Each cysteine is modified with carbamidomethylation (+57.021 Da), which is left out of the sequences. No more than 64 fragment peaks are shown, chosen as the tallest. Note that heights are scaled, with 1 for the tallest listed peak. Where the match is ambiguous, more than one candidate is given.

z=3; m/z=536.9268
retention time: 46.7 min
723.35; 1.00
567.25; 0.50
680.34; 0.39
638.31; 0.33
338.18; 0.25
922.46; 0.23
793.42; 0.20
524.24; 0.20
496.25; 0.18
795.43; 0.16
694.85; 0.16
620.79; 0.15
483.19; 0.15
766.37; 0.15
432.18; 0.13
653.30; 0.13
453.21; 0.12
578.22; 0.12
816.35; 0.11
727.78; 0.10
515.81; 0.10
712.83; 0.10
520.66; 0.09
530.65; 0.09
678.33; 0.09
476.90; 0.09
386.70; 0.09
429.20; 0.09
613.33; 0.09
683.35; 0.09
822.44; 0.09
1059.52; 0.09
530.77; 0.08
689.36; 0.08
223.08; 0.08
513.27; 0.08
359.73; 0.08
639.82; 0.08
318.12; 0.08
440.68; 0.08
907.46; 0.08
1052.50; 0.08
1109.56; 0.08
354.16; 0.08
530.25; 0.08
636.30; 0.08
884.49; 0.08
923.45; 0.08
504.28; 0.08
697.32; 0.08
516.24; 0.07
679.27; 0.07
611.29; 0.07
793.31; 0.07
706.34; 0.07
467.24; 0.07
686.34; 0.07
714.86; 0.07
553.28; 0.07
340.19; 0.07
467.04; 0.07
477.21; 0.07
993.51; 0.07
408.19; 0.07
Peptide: YGLSEHELLNDYR
Estimated confidence: 0.99
Chemical formula: C71H105N19O24
Theoretical neutral mass: 1607.7580 Da
Bond coverage: 10 of 12
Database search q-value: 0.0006
Observed mass: 1607.759 Da
Fragment ions:
723.35; 1.00 (y12++)
567.25; 0.50 (y4)
680.34; 0.39 (y5)
638.31; 0.33 (y10++)
338.18; 0.25 (y2)
922.46; 0.23 (y7)
793.42; 0.20 (y6)
524.24; 0.20 (unassigned)
496.25; 0.18 (unassigned)
795.43; 0.16 (unassigned)
694.85; 0.16 (y11++)
620.79; 0.15 (unassigned)
483.19; 0.15 (internal-SEHE)
766.37; 0.15 (unassigned)
432.18; 0.13 (unassigned)
653.30; 0.13 (unassigned)
453.21; 0.12 (y3)
578.22; 0.12 (unassigned)
816.35; 0.11 (b7)
727.78; 0.10 (unassigned)
515.81; 0.10 (unassigned)
712.83; 0.10 (unassigned)
520.66; 0.09 (unassigned)
530.65; 0.09 (unassigned)
678.33; 0.09 (unassigned)
476.90; 0.09 (unassigned)
386.70; 0.09 (unassigned)
429.20; 0.09 (unassigned)
613.33; 0.09 (unassigned)
683.35; 0.09 (unassigned)
822.44; 0.09 (unassigned)
1059.52; 0.09 (y8)
530.77; 0.08 (unassigned)
689.36; 0.08 (unassigned)
223.08; 0.08 (unassigned)
513.27; 0.08 (unassigned)
359.73; 0.08 (unassigned)
639.82; 0.08 (unassigned)
318.12; 0.08 (unassigned)
440.68; 0.08 (unassigned)
907.46; 0.08 (unassigned)
1052.50; 0.08 (unassigned)
1109.56; 0.08 (unassigned)
354.16; 0.08 (unassigned)
530.25; 0.08 (unassigned)
636.30; 0.08 (b11++)
884.49; 0.08 (unassigned)
923.45; 0.08 (unassigned)
504.28; 0.08 (unassigned)
697.32; 0.08 (unassigned)
516.24; 0.07 (unassigned)
679.27; 0.07 (unassigned)
611.29; 0.07 (unassigned)
793.31; 0.07 (unassigned)
706.34; 0.07 (unassigned)
467.24; 0.07 (unassigned)
686.34; 0.07 (y11-NH3++)
714.86; 0.07 (unassigned)
553.28; 0.07 (unassigned)
340.19; 0.07 (unassigned)
467.04; 0.07 (unassigned)
477.21; 0.07 (unassigned)
993.51; 0.07 (unassigned)
408.19; 0.07 (unassigned)

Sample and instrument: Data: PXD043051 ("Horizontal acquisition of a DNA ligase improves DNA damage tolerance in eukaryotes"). Sample species: Adineta vaga. Sample details: material: whole animal soluble protein extract. Digestion was done with trypsin. For these measurements the instrument was timsTOF Pro.